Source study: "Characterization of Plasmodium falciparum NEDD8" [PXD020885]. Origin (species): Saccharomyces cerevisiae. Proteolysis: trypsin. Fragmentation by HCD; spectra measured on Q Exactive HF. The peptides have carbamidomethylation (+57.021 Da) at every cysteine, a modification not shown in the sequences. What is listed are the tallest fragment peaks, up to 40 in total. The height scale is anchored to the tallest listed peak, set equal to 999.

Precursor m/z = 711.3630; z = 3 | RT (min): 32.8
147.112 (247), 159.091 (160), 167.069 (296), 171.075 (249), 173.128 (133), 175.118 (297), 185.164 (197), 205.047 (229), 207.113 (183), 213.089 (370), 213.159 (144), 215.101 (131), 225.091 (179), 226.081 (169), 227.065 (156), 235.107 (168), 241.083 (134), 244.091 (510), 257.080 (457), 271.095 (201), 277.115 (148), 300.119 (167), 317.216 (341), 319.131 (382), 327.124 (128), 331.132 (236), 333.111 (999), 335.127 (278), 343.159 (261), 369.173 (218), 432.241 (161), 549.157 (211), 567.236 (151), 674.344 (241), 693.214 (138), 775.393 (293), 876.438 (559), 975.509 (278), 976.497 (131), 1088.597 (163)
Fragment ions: 147.112 [y1] | 317.216 [y3] | 432.241 [y4] | 674.344 [y6] | 775.393 [y7] | 876.438 [y8] | 975.509 [y9] | 1088.597 [y10] | 171.075 [b2-H2O] | 300.119 [b3-H2O] | 343.159 [int. VDQ]
Assignment: STEN(+0.98)GIVDQVLVTTNQDGLK, leaning
Precursor neutral mass: 2131.067 Da